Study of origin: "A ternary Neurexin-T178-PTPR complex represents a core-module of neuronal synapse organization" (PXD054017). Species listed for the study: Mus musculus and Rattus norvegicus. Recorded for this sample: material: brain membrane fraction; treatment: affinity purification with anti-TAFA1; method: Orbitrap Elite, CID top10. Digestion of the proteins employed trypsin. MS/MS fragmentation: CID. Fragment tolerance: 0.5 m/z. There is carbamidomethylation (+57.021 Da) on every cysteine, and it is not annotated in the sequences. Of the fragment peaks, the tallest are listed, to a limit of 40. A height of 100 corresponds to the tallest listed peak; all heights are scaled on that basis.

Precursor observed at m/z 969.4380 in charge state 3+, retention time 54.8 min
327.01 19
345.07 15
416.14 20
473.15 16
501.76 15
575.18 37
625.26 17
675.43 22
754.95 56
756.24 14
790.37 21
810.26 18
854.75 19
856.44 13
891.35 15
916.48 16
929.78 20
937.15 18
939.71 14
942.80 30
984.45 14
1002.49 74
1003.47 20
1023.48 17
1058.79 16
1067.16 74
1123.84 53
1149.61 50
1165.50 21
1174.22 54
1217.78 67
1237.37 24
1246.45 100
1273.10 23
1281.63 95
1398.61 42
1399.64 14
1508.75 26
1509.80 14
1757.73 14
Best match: (+27.99)-MGQAGSTISNSHAQPFDFPDDSQNAKK
Reliability: high
PTMs: formylation on the N-terminus; Elemental formula: C122H184N36O45S; Share of listed intensity explained: 83%; Bond coverage: 13 of 26; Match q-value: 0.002; Source protein: Gap junction alpha-1 protein (Gja1, P23242); Position in protein: 320-346; Protein's organism: Mus musculus; Order not shown by the fragments: G2-Q3, N10-Q14, P15-D17, P19-D20, S22-K27
Fragment matches: 675.43 -> y6+, 790.37 -> y7+, 1002.49 -> y9+, 501.76 -> y9++, 1149.61 -> y10+, 575.18 -> y10++, 1508.75 -> y13+, 754.95 -> y13++, 1023.48 -> y18++, 1067.16 -> y19++, 1123.84 -> y20++, 1174.22 -> y21++, 1217.78 -> y22++, 1246.45 -> y23++, 1281.63 -> y24++, 916.48 -> y26+++, 345.07 -> b3+, 416.14 -> b4+, 473.15 -> b5+, 1398.61 -> b14+, 1757.73 -> b17+, 984.45 -> y9-H2O+, 756.24 -> b8-H2O+, 854.75 -> y15++ or y24+++, 1058.79 -> b20++ or y19-NH3++, 1165.50 -> y21-NH3++ or y21-H2O++, 1003.47 -> y9+ M+1, 1399.64 -> b14+ M+1, 1509.80 -> y13+ M+1